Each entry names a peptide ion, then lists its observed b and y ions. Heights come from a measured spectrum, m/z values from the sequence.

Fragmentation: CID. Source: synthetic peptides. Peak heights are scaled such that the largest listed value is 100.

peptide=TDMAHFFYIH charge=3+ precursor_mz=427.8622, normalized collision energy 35
156.077 / 4 y1
217.082 / 16 b2
269.161 / 1 y2
278.613 / 2 b5++
290.150 / 3 y4++
348.122 / 8 b3
352.147 / 1 b6++
363.684 / 7 y5++
419.159 / 19 b4
432.224 / 34 y3
467.732 / 25 y7++
507.213 / 4 b8++
533.252 / 100 y8++
556.218 / 3 b5
563.755 / 2 b9++
579.293 / 5 y4
590.766 / 33 y9++
726.361 / 5 y5

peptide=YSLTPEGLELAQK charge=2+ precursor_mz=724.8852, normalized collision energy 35
251.103 / 2 b2
346.208 / 8 y3
364.187 / 1 b3
459.293 / 3 y4
465.234 / 19 b4
492.772 / 9 y9++
543.295 / 6 y10++
588.335 / 3 y5
599.838 / 3 y11++
643.354 / 2 y12++
691.330 / 2 b6
701.419 / 2 y6
758.441 / 4 y7
861.435 / 1 b8
887.483 / 2 y8
984.536 / 100 y9
990.478 / 2 b9
1085.584 / 14 y10
1103.562 / 1 b10
1174.599 / 1 b11
1198.668 / 2 y11
1302.658 / 2 b12

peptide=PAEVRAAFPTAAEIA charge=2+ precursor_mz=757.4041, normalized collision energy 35
298.140 / 1 b3
470.256 / 5 b9++
520.780 / 1 b10++
553.309 / 2 b5
556.298 / 4 b11++
591.817 / 12 b12++
624.346 / 1 b6
656.338 / 100 b13++
672.356 / 18 y7
673.359 / 5 y13++
695.383 / 13 b7
712.880 / 66 b14++
819.425 / 7 y8
842.452 / 35 b8
1040.552 / 3 b10
1111.589 / 6 b11
1182.627 / 4 b12
1311.669 / 4 b13

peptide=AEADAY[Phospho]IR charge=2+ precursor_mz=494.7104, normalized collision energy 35
175.119 / 2 y1
201.087 / 38 b2
272.124 / 13 b3
288.203 / 7 y2
359.152 / 1 y5++
387.151 / 10 b4
394.671 / 16 y6++
458.188 / 9 b5
459.192 / 5 y7++
531.233 / 20 y3
602.270 / 22 y4
701.218 / 4 b6
717.297 / 38 y5
788.334 / 100 y6
814.302 / 2 b7

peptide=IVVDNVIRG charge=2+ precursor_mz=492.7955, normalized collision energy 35
213.160 / 29 b2
232.140 / 8 y2
312.228 / 4 b3
345.224 / 12 y3
386.719 / 10 y7++
427.255 / 6 b4
436.253 / 2 y8++
444.293 / 3 y4
455.279 / 23 b8++
541.298 / 2 b5
558.336 / 7 y5
640.366 / 5 b6
673.363 / 24 y6
753.451 / 4 b7
772.431 / 100 y7
871.500 / 3 y8

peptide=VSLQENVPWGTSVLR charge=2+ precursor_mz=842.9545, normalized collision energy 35
428.250 / 2 b4
474.303 / 4 y4
557.293 / 2 b5
575.351 / 2 y5
632.373 / 8 y6
671.336 / 6 b6
693.362 / 4 y12++
749.904 / 3 y13++
770.404 / 34 b7
818.452 / 3 y7
915.505 / 100 y8
1014.573 / 9 y9
1053.536 / 4 b9
1110.558 / 2 b10
1128.616 / 10 y10
1211.605 / 2 b11
1257.659 / 8 y11
1385.717 / 1 y12
1397.706 / 1 b13
1510.790 / 2 b14

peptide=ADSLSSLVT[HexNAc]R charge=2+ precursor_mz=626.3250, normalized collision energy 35
187.071 / 15 b2
274.103 / 11 b3
387.187 / 27 b4
474.219 / 32 b5
479.246 / 65 y2
533.293 / 8 y8++
561.251 / 15 b6
578.314 / 100 y3
590.806 / 3 y9++
674.336 / 58 b7
691.398 / 22 y4
773.404 / 53 b8
778.430 / 36 y5
865.463 / 52 y6
978.547 / 3 y7
1065.579 / 4 y8
1077.531 / 7 b9

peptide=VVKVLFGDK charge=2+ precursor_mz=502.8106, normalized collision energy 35
147.113 / 1 y1
199.144 / 12 b2
262.140 / 2 y2
319.161 / 6 y3
327.239 / 5 b3
403.742 / 100 y7++
426.307 / 20 b4
453.276 / 26 y8++
466.230 / 19 y4
539.392 / 7 b5
579.314 / 40 y5
678.382 / 67 y6
686.460 / 6 b6
806.477 / 88 y7
858.508 / 10 b8
905.545 / 4 y8

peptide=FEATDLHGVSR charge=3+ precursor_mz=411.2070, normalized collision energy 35
277.118 / 17 b2
278.154 / 4 y5++
334.696 / 22 y6++
348.155 / 2 b3
392.209 / 2 y7++
418.241 / 3 y4
442.733 / 7 y8++
478.251 / 100 y9++
542.773 / 7 y10++
555.300 / 1 y5
564.230 / 5 b5

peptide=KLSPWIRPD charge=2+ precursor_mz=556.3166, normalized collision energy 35
231.098 / 6 y2
242.186 / 15 b2
329.218 / 14 b3
343.685 / 3 y5++
387.199 / 12 y3
392.211 / 14 y6++
426.271 / 6 b4
435.727 / 16 y7++
441.271 / 7 b7++
489.798 / 7 b8++
492.269 / 11 y8++
500.283 / 16 y4
612.350 / 4 b5
686.362 / 22 y5
725.434 / 8 b6
783.415 / 98 y6
870.447 / 100 y7
881.536 / 8 b7
983.531 / 42 y8

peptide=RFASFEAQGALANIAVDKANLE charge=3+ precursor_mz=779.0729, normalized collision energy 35
261.145 / 6 y2
375.187 / 2 y3
533.259 / 4 b10++
574.320 / 4 y5
589.801 / 6 b11++
625.320 / 10 b12++
682.341 / 10 b13++
689.346 / 10 y6
738.883 / 67 b14++
788.415 / 8 y7
823.936 / 19 b16++
859.452 / 21 y8
881.450 / 15 b17++
937.453 / 2 b8
945.497 / 27 b18++
972.536 / 4 y9
981.016 / 44 b19++
1038.037 / 100 b20++
1086.579 / 4 y10
1094.579 / 21 b21++

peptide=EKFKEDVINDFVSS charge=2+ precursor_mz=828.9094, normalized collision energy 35
258.145 / 2 b2
292.150 / 2 y3
405.213 / 6 b3
439.219 / 8 y4
495.269 / 3 b8++
533.308 / 6 b4
552.290 / 3 b9++
554.246 / 5 y5
609.804 / 13 b10++
626.806 / 10 y11++
662.351 / 8 b5
668.289 / 19 y6
683.338 / 29 b11++
700.341 / 6 y12++
732.872 / 100 b12++
764.388 / 12 y13++
776.388 / 62 b13++
777.378 / 39 b6
781.373 / 19 y7
876.446 / 38 b7
880.441 / 8 y8
989.530 / 46 b8
995.468 / 2 y9
1103.573 / 15 b9
1124.511 / 4 y10
1218.600 / 26 b10
1252.606 / 6 y11
1365.668 / 12 b11
1399.674 / 7 y12
1464.737 / 5 b12

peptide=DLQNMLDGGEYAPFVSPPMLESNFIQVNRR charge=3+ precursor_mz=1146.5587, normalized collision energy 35
567.312 / 3 y9++
602.260 / 4 b5
631.834 / 5 y10++
688.376 / 2 y11++
715.344 / 4 b6
785.474 / 1 y6
802.422 / 5 y13++
830.371 / 3 b7
850.949 / 77 y14++
887.393 / 2 b8
894.465 / 88 y15++
944.414 / 14 b9
1017.533 / 4 y17++
1046.585 / 2 y8
1066.059 / 100 y18++
1073.457 / 7 b10
1101.578 / 35 y19++
1183.110 / 29 y20++
1236.520 / 7 b11
1247.631 / 9 y21++
1262.660 / 1 y10
1276.142 / 9 y22++
1304.652 / 26 y23++
1307.557 / 19 b12
1362.166 / 24 y24++
1418.708 / 18 y25++
1484.228 / 1 y26++
1541.250 / 5 y27++
1551.678 / 2 b14
1632.279 / 2 b29++
1650.747 / 10 b15
1737.779 / 6 b16